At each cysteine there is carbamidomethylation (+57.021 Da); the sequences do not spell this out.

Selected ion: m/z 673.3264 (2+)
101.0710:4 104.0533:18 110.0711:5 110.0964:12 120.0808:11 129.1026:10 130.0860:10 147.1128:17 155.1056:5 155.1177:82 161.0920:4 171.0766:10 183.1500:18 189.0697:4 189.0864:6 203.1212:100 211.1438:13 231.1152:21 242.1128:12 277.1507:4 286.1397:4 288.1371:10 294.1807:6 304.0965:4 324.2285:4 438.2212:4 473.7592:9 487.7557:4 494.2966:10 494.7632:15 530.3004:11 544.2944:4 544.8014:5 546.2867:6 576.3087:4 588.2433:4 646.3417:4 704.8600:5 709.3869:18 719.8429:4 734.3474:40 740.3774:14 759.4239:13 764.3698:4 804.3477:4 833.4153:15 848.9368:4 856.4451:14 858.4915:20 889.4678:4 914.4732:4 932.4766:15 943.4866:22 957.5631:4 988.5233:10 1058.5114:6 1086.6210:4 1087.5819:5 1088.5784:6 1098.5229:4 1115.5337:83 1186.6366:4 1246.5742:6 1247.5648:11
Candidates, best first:
1. VMGDSFNTSLFK, 99%
Modifications: none
Calculated monoisotopic mass: 1344.6384 Da
Error: -0.1 ppm
Share of listed intensity explained: 47%
Bonds covered: 8 of 11
Peak identities: a2+ (203.1212); y10+ (1115.5337); y8+ (943.4866); b2+ (231.1152); imm M (104.0533); y6+ (709.3869); y1+ (147.1128); imm F (120.0808); y4+ (494.2966); y1-H2O+ (129.1026); y1-NH3+ (130.0860); internal TS-H2O (171.0766); b3+ (288.1371); y2+ (294.1807); y11+ (1246.5742); internal TS (189.0864); y9+ (1058.5114); internal TS-CO (161.0920); y2-NH3+ (277.1507); internal MGD (304.0965); internal MG (189.0697)

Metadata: This sample is of Homo sapiens origin. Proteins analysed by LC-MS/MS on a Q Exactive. Conditions of this sample: method: Q Exactive, LC-MS/MS. MS2 fragmentation method: HCD.